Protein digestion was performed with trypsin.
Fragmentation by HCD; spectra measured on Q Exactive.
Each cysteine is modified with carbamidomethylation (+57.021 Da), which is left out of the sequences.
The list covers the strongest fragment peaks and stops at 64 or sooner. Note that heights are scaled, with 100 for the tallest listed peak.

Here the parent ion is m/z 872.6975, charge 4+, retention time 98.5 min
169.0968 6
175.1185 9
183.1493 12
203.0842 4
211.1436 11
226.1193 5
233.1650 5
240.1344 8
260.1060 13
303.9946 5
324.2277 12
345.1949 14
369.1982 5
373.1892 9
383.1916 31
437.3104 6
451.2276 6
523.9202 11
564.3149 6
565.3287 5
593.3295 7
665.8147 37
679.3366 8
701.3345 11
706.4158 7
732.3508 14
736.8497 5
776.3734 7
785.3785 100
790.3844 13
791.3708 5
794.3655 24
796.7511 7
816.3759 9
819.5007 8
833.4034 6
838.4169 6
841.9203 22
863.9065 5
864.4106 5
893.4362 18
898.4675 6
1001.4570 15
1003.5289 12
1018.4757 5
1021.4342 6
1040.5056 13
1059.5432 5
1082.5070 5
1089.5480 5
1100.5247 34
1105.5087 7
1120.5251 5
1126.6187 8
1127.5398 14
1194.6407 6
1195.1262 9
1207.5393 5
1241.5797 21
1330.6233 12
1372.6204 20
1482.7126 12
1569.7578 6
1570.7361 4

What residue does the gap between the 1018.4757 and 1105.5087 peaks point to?
Difference 87.0330, in line with serine (S) (residue mass 87.0320).

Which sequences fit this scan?
1. LFDDPDLGGAVPLGDPLLLPAAPQSGGATPHEGHR: 99%

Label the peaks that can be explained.
175.1185 -> y1, 369.1982 -> y3, 732.3508 -> y6, 833.4034 -> y7, 1018.4757 -> y10, 1105.5087 -> y11, 1330.6233 -> y13, 665.8147 -> y13^2+, 701.3345 -> y14^2+, 736.8497 -> y15^2+, 1569.7578 -> y16, 785.3785 -> y16^2+, 523.9202 -> y16^3+, 841.9203 -> y17^2+, 898.4675 -> y18^2+, 1003.5289 -> y20^2+, 1089.5480 -> y22^2+, 796.7511 -> y24^3+, 816.3759 -> b7, 1001.4570 -> b10, 1100.5247 -> b11, 1482.7126 -> b15, 776.3734 -> y16-H2O^2+, 1082.5070 -> b11-H2O, 233.1650 -> a2, 169.0968 -> internal-PA, 183.1493 -> internal-PL-CO, 211.1436 -> internal-PL, 226.1193 -> internal-PQ, 240.1344 -> internal-PAA, 324.2277 -> internal-PLL, 383.1916 -> internal-PDLG, 437.3104 -> internal-PLLL, 593.3295 -> internal-PLGDPL

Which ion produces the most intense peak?
m/z 785.3785: y16^2+, the last 16 residues (PAAPQSGGATPHEGHR), charge 2+.

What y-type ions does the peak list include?
y1, y3, y6, y7, y10, y11, y13, y14, y15, y16, y17, y18, y20, y22 and y24.

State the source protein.
HCLS1-binding protein 3 (HS1BP3, A0A3Q1NI16), residues 285 to 319.

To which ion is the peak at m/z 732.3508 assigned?
m/z 732.3508: y6, the last 6 residues (PHEGHR), charge 1+.